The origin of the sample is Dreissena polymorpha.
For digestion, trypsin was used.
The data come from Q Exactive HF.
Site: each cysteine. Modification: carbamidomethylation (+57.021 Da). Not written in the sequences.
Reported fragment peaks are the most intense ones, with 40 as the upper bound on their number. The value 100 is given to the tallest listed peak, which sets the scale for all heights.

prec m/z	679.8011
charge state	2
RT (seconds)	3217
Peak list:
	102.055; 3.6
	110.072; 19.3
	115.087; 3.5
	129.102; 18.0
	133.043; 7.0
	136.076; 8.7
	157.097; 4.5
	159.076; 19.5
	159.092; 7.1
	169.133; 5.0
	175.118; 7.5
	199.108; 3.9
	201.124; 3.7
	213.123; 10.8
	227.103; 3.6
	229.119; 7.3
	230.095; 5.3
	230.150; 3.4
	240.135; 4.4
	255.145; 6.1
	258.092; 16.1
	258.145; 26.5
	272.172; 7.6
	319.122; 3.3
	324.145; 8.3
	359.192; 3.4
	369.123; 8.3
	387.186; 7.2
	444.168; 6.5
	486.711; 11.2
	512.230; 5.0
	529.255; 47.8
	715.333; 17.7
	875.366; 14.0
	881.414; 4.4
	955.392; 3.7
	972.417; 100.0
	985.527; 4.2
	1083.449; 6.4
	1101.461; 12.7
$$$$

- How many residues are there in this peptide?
  Peptide length = 11 residues.

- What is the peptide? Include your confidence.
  {"TGVEPCWPCPR": 0.99}

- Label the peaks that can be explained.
  175.12 → y1
272.17 → y2
529.26 → y4
715.33 → y5
875.37 → y6
972.42 → y7
486.71 → y7²⁺
1101.46 → y8
159.08 → b2
258.15 → b3
387.19 → b4
255.15 → y2-NH3
512.23 → y4-NH3
955.39 → y7-NH3
1083.45 → y8-H2O
240.14 → b3-H2O
230.15 → a3
359.19 → a4
129.10 → internal GV-CO
157.10 → internal GV
199.11 → internal EP-CO
201.12 → internal VE-CO
227.10 → internal EP
229.12 → internal VE
230.10 → internal PC-CO
258.09 → internal PC
444.17 → internal PCW
102.06 → E immonium
133.04 → C(cam) immonium
159.09 → W immonium

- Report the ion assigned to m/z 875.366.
  mz=875.366; ion=y6; description=the last 6 residues (CWPCPR), charge 1+

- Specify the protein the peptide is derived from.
  Sushi, von Willebrand factor type A, EGF and pentraxin domain-containing protein 1 (DPMN_082738, A0A9D3Y9T2), residues 1094 to 1104 (other genes whose proteins hold it: 1).

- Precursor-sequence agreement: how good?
  The theoretical value, m/z 679.8026, yields a relative error of -2.3 ppm.